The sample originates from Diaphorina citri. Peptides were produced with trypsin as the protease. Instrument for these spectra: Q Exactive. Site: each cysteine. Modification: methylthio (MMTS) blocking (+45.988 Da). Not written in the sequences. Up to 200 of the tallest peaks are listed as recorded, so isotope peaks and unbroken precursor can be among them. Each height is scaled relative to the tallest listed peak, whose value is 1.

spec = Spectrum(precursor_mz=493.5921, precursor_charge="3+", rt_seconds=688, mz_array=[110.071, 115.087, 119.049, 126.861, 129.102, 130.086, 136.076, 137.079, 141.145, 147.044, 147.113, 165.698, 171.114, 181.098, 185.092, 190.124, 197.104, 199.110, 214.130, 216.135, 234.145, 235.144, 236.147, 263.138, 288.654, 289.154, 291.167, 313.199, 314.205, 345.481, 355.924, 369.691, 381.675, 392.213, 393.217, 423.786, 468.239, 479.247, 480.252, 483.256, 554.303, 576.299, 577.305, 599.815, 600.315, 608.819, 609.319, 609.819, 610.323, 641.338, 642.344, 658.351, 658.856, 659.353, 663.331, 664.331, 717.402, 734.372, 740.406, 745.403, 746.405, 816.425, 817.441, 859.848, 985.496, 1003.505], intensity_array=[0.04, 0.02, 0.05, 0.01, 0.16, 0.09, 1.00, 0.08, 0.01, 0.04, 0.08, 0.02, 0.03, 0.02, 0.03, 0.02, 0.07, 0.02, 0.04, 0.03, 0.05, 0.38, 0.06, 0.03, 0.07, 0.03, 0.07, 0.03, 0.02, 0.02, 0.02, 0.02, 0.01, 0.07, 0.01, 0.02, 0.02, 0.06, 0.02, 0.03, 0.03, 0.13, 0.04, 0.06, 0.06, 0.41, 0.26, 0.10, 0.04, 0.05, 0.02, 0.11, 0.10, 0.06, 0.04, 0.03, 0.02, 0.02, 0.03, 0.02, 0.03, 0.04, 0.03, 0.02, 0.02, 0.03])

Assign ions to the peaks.
147.11 y1+ +K, 234.15 y2+ +S, 291.17 y3+ +G, 392.21 y4+ +T, 479.25 y5+ +S, 576.30 y6+ +P, 288.65 y6++, 663.33 y7+ +S, 734.37 y8+ +A, 1003.51 y11+ +PTA, 608.82 y13++ +GR, 658.35 y14++ +V, 263.14 b2+ +YV, 745.40 b7+, 129.10 y1-H2O+, 130.09 y1-NH3+, 216.14 y2-H2O+, 985.50 y11-H2O+, 599.82 y13-H2O++, 235.14 a2+, 717.40 a7+, 171.11 internal PT-CO, 181.10 internal PT-H2O, 185.09 internal SP, 199.11 internal PT, 214.13 internal GR, 313.20 internal VGR, 136.08 Y immonium, 137.08 Y immonium M+1, 236.15 a2+ M+1, 289.15 y6++ M+1, 393.22 y4+ M+1, 480.25 y5+ M+1, 577.31 y6+ M+1, 600.32 y13-H2O++ M+1, 609.32 y13++ M+1, 609.82 y13++ M+2, 610.32 y13++ M+3, 658.86 y14++ M+1, 659.35 y14++ M+2, 664.33 y7+ M+1

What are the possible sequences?
- YVGRPTAASPSTGSK (0.99)

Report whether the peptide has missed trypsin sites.
It has none.